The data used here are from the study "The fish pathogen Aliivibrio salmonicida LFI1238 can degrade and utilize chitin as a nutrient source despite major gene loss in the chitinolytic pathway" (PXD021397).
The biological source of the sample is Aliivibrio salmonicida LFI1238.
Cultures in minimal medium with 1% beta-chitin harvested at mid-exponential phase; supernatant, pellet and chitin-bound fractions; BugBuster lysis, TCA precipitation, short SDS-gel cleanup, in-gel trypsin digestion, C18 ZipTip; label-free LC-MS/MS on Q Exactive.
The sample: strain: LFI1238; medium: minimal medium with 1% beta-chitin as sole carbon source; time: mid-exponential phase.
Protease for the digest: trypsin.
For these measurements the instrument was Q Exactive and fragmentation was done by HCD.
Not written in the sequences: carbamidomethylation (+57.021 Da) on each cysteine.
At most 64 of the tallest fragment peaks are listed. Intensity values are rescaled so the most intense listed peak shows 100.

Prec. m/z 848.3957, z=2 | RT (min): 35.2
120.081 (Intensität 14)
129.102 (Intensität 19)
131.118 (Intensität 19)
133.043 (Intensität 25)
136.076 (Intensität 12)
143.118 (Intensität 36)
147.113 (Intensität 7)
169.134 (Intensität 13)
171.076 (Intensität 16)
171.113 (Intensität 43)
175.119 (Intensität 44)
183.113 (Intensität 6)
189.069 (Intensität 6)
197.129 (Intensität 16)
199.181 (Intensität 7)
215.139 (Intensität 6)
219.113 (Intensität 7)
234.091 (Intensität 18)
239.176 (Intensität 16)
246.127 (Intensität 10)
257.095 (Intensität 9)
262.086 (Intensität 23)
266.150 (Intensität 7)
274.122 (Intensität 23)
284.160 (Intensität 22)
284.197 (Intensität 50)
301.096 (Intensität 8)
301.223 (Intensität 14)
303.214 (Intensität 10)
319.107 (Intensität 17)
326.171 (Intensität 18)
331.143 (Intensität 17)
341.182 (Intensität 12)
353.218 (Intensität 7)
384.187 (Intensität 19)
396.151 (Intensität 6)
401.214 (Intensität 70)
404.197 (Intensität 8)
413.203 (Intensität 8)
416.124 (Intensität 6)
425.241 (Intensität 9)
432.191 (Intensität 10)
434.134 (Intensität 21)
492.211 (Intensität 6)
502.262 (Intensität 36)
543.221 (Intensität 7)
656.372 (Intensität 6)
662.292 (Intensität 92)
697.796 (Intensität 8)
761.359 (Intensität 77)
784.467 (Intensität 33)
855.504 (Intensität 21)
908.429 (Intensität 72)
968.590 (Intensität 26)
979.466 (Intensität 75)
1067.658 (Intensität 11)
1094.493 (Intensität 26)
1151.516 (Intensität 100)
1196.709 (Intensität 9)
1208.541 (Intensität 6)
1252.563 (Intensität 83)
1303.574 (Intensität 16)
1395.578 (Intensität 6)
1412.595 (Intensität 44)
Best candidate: GLICTGDAFVCTPER [high]
Chemical formula: C71H114N20O24S2
Error: +0.7 ppm
Bond coverage: 12 of 14
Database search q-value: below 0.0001
From protein: 5'-methylthioadenosine/S-adenosylhomocysteine nucleosidase (mtnN, B6EKZ7)
Peak annotations: immonium F = 120.08; immonium C(cam) = 133.04; a2 = 143.12; b2 = 171.11; y1 = 175.12; int(AF) = 219.11; int(CT-CO) = 234.09; int(IC-CO) = 246.13; int(CT) = 262.09; int(IC) = 274.12; b3 = 284.20; int(CTG-H2O) = 301.10; int(CTG) = 319.11; y3-NH3 = 384.19; y3 = 401.21; int(ICTG) = 432.19; int(CTGD) = 434.13; y4 = 502.26; y5 = 662.29; y12-H2O^2 = 697.80; y6 = 761.36; y7 = 908.43; y8 = 979.47; y9 = 1094.49; y10 = 1151.52; y11 = 1252.56; y12-NH3 = 1395.58; y12 = 1412.60
Probable co-eluting peptide: LTSPVEVIAPGVIDRK, 2+, precursor 847.50. Ions: y1 = 147.11; b2 = 215.14; y2 = 303.21; y7 = 784.47; y8 = 855.50; y9 = 968.59; y10 = 1067.66